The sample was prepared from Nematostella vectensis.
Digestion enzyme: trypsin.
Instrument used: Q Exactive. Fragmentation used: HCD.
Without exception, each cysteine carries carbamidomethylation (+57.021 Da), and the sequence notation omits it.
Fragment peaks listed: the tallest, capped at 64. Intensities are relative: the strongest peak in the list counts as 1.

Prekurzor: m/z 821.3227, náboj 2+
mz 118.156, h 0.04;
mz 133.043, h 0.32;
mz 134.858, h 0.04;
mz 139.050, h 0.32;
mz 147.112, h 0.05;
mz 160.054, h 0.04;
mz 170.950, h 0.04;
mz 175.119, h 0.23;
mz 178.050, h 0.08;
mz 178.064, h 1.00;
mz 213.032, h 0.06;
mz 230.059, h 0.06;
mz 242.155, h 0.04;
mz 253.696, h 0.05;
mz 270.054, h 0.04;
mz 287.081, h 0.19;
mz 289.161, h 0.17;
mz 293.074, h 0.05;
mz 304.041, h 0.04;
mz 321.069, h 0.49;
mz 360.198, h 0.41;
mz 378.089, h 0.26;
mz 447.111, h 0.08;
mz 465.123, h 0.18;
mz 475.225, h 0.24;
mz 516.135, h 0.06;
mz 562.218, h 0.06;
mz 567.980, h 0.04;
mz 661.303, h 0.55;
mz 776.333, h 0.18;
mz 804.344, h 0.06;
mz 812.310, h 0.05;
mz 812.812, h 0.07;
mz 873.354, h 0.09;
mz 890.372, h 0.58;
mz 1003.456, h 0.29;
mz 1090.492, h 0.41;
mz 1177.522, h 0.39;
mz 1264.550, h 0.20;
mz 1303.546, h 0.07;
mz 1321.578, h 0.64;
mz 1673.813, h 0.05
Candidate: CCGSSSINDWDANR (confident)
Modified residues: only the fixed ones
Formula: C63H96N22O26S2
Matched intensity: 71%
Bonds covered: 12 of 13
From protein: Tetraspanin (NEMVEDRAFT_v1g106390, A7S6C1)
Observed mass: 1640.631 Da
Residues the ladder does not order: none
Assigned peaks:
133.043  a1
175.119  y1
289.161  y2
293.074  a2
321.069  b2
360.198  y3
378.089  b3
447.111  b4-H2O
465.123  b4
475.225  y4
661.303  y5
776.333  y6
812.310  parent-H2O(2+)
812.812  parent-NH3(2+)
873.354  y7-NH3
890.372  y7
1003.456  y8
1090.492  y9
1177.522  y10
1264.550  y11
1321.578  y12